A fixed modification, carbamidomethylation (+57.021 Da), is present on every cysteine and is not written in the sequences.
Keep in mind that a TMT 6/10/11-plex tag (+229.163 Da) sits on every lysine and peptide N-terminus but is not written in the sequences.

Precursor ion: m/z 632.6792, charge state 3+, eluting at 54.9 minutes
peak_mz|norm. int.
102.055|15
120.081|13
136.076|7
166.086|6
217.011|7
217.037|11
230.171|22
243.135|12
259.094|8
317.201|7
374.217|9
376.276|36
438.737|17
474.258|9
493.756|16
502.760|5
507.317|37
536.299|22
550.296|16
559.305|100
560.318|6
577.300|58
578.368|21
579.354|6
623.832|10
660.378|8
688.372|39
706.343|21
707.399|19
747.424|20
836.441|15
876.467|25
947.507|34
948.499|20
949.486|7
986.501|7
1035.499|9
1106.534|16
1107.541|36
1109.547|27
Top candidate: GFEALEALEEAMK, probability 0.99
Precursor mass error: +2.2 ppm
Intensity explained: 30%
Bonds covered: 7 of 12
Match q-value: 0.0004
Species: Rattus norvegicus
Observed mass: 1895.016 Da
Stretches of unproven order: G1-L5, E10-A11
Matched peaks:
immonium E 102.055
immonium F 120.081
cleaved tag 230.171
y1 376.276
y2 507.317
y4 707.399
b5 747.424
y5 836.441
b6 876.467
b7 947.507

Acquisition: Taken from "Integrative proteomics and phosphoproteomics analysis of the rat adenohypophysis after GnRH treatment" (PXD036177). Organism(s): Rattus norvegicus. enzyme=trypsin. The instrument was Q Exactive HF, and the fragmentation method was HCD.